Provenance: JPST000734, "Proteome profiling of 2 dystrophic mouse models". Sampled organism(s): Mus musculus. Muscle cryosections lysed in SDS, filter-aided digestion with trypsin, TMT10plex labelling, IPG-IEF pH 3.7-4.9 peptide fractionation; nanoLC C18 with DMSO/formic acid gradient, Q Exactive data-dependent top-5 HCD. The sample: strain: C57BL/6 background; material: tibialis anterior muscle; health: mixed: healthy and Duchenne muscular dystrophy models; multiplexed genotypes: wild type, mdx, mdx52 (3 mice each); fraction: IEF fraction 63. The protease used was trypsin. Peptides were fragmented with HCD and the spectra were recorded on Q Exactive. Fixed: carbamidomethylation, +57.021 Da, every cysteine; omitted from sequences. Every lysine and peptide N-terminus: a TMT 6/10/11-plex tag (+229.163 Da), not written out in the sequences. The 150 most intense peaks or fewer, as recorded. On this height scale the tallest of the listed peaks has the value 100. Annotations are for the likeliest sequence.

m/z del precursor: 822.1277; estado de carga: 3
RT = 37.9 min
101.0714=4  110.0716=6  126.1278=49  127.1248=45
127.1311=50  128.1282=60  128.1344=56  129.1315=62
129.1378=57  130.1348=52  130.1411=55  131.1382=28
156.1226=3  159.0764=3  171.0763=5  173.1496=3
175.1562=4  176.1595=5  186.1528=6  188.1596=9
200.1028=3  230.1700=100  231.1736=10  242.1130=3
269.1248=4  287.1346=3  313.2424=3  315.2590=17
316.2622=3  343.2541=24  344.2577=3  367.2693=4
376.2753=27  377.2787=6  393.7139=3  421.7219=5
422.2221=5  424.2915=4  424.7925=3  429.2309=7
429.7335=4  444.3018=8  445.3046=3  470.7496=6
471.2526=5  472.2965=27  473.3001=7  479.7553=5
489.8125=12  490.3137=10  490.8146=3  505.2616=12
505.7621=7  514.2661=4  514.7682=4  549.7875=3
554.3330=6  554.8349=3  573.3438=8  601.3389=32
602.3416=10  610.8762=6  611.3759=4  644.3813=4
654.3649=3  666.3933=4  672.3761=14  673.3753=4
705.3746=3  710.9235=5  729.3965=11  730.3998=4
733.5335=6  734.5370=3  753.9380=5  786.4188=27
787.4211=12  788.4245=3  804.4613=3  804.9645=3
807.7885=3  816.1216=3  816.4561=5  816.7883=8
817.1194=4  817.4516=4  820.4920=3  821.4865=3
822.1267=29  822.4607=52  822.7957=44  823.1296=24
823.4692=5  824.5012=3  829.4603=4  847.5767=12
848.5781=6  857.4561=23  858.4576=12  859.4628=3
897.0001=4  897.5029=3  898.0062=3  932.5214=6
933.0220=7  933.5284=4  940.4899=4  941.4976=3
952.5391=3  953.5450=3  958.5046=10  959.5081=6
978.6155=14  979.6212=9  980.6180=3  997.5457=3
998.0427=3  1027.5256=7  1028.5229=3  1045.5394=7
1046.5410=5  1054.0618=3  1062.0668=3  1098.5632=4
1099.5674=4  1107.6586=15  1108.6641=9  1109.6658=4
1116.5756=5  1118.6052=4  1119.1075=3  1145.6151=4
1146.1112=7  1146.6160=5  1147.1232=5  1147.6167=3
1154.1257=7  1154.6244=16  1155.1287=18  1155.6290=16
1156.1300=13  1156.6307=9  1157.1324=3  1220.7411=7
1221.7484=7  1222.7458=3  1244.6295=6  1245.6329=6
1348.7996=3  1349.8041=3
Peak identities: y1 at 376.2753 | y2 at 733.5335 | y2++ at 367.2693 | y3 at 847.5767 | y3++ at 424.2915 | y4 at 978.6155 | y4++ at 489.8125 | y5 at 1107.6586 | y5++ at 554.3330 | y6 at 1220.7411 | y6++ at 610.8762 | y7 at 1348.7996 | y9++ at 753.9380 | y10++ at 804.4613 | y13++ at 897.0001 | y14++ at 932.5214 | b1 at 343.2541 | b2 at 472.2965 | b3 at 601.3389 | b4 at 672.3761 | b5 at 729.3965 | b6 at 786.4188 | b7 at 857.4561 | b8 at 958.5046 | b9 at 1045.5394 | b10 at 1116.5756 | b11 at 1244.6295 | y7-NH3++ at 666.3933 | b4-H2O at 654.3649 | b8-H2O at 940.4899 | b9-H2O at 1027.5256 | b10-H2O at 1098.5632 | a1 at 315.2590 | a2 at 444.3018 | a3 at 573.3438 | a4 at 644.3813 | a7 at 829.4603 | precursor-H2O+++ at 816.1216 | precursor-NH3+++ at 816.4561 | precursor+++ at 822.1267 | int SA at 159.0764 | int AQ at 200.1028 | int SAQ-H2O at 269.1248 | int SAQ at 287.1346 | imm(Q) at 101.0714 | tag ion at 230.1700 | reporter at 126.1278 | reporter at 127.1248 | reporter at 127.1311 | reporter at 128.1282 | reporter at 128.1344 | reporter at 129.1315 | reporter at 129.1378 | reporter at 130.1348 | reporter at 130.1411 | reporter at 131.1382 | tag ion M+1 at 231.1736 | a1 M+1 at 316.2622 | b1 M+1 at 344.2577 | y1 M+1 at 377.2787 | y3++ M+1 at 424.7925 | a2 M+1 at 445.3046 | b2 M+1 at 473.3001 | y4++ M+1 at 490.3137 | y4++ M+2 at 490.8146 | y5++ M+1 at 554.8349 | b3 M+1 at 602.3416 | y6++ M+1 at 611.3759 | b4 M+1 at 673.3753 | b5 M+1 at 730.3998 | y2 M+1 at 734.5370 | b6 M+1 at 787.4211 | b6 M+2 at 788.4245 | y10++ M+1 at 804.9645 | precursor-NH3+++ M+1 at 816.7883 | precursor-NH3+++ M+2 at 817.1194 | precursor-NH3+++ M+3 at 817.4516 | precursor+++ M+1 at 822.4607 | precursor+++ M+2 at 822.7957 | precursor+++ M+3 at 823.1296 | y3 M+1 at 848.5781 | b7 M+1 at 858.4576 | b7 M+2 at 859.4628 | y13++ M+1 at 897.5029 | y13++ M+2 at 898.0062 | y14++ M+1 at 933.0220 | y14++ M+2 at 933.5284 | b8-H2O M+1 at 941.4976 | b8 M+1 at 959.5081 | y4 M+1 at 979.6212 | y4 M+2 at 980.6180 | b9-H2O M+1 at 1028.5229 | b9 M+1 at 1046.5410 | b10-H2O M+1 at 1099.5674 | y5 M+1 at 1108.6641 | y5 M+2 at 1109.6658 | y6 M+1 at 1221.7484 | y6 M+2 at 1222.7458 | b11 M+1 at 1245.6329 | y7 M+1 at 1349.8041
Peptide call: LEEAGGATSAQIEMNKK (almost certain)
Modified residues: only the fixed ones
Calculated mass: 2463.3612 Da
Explained intensity: 84%
Cleavages seen: 16 of 16
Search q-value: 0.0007
Precursor neutral mass: 2463.361 Da